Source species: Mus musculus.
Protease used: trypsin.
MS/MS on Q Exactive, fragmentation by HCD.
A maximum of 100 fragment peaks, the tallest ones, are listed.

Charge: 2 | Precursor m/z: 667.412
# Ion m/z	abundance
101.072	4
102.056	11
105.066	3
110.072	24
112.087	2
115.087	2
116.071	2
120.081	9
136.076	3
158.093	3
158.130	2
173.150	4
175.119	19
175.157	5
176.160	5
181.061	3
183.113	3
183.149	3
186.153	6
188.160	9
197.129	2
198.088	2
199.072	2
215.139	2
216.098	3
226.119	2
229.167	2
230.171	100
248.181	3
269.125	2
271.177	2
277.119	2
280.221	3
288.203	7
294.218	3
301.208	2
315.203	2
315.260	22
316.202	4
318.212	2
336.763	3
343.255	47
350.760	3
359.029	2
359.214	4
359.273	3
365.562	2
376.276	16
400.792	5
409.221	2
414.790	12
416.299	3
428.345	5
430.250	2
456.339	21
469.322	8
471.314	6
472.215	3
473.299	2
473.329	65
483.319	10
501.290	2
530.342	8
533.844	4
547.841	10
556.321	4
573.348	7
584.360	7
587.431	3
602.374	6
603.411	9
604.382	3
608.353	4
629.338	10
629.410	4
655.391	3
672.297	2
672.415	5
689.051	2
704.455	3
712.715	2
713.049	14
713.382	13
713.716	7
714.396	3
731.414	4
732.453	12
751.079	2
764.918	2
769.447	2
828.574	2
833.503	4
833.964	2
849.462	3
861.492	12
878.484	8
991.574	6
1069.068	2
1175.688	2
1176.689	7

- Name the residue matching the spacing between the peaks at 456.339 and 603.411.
  It works out to 147.072, which fits phenylalanine (F) (residue mass 147.068).

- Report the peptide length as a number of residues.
  Its length is 7 residues.

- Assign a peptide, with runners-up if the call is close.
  {"(+229.16)-LIFEEPK(+229.16)": "99%"}

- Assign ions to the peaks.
  E immonium 102.056 | F immonium 120.081 | whole tag 230.171 | a_1 315.260 | b_1 343.255 | y_1 376.276 | a_2 428.345 | b_2 456.339 | y_2 473.329 | y_3-H2O 584.360 | y_3 602.374 | b_3 603.411 | a_4 704.455 | y_4-NH3 714.396 | y_4 731.414 | b_4 732.453 | a_5 833.503 | b_5 861.492 | y_5 878.484 | y_6 991.574